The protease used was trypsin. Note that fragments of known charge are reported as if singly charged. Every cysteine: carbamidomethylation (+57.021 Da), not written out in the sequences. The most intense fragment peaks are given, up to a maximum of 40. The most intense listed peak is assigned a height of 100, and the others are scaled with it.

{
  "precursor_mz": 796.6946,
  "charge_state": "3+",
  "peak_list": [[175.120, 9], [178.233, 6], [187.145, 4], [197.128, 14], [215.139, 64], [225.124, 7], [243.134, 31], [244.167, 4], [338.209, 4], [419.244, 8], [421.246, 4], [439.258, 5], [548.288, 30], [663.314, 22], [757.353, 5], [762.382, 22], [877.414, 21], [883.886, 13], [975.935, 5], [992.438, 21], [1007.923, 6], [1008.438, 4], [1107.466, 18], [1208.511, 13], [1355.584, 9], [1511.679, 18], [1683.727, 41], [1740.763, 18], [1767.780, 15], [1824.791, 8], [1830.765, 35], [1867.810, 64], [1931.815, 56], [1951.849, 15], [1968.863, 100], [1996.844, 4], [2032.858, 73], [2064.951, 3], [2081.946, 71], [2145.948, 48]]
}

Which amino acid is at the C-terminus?
Arginine, R.

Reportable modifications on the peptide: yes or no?
Yes. Reportable: oxidation on M6.

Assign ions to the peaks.
175.120 y1, 215.139 a2, 225.124 b2-H2O, 243.134 b2, 338.209 b3-H2O, 419.244 y3, 439.258 b4-H2O, 548.288 y4, 663.314 y5, 992.438 y8, 1007.923 y17-H2O²⁺, 1107.466 y9, 1208.511 y10, 1355.584 y11, 1511.679 b13, 1683.727 y14, 1830.765 y15, 1867.810 y16-CH4SO, 1931.815 y16, 1968.863 y17-CH4SO, 2032.858 y17, 2081.946 y18-CH4SO, 2145.948 y18

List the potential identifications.
ELLTTM[Oxidation]GDRFTDDDVDEMLR
Estimated confidence: confident, 99%